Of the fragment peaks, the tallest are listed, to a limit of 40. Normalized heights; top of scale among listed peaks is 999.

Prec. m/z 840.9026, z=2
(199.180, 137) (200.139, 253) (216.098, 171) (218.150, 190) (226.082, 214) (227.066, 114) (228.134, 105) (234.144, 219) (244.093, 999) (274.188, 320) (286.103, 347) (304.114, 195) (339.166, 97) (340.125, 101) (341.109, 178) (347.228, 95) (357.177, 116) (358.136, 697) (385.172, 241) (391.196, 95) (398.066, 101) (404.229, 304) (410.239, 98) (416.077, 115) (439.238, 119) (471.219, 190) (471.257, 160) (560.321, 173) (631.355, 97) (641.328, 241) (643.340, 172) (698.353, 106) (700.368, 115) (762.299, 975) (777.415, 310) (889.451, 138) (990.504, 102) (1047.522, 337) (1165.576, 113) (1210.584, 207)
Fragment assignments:
y2 +AK: 218.150
y3 +W: 404.229
y5 +GV: 560.321
y6 +A: 631.355
y9 +GNS: 889.451
y10 +T: 990.504
y11 +G: 1047.522
y12 +Y: 1210.584
b2 +NE: 244.093
b3 +N: 358.136
b4 +L: 471.219
y2-H2O: 200.139
b2-H2O: 226.082
b2-NH3: 227.066
b3-H2O: 340.125
b3-NH3: 341.109
a2: 216.098
internal-NL: 228.134
internal-ENL-H2O: 339.166
internal-ENL: 357.177
internal-NLY: 391.196
Sequence: NENLYGTGNSAGVWAK (99%)
Mods: none; Elemental formula: C73H109N21O25; Theoretical neutral mass: 1679.7903 Da; Share of listed intensity explained: 54%; Bonds covered: 10 of 15; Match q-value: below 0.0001; Protein match: PNPLA domain-containing protein (CT1556, Q8KC70); Observed mass: 1679.791 Da

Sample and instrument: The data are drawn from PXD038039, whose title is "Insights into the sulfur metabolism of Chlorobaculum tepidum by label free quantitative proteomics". The biological source of the sample is Chlorobaculum tepidum TLS. Recorded for this sample: material: whole cell lysate; time: 20 hours post incubation. Enzyme used for proteolysis: trypsin. Fragmentation | HCD.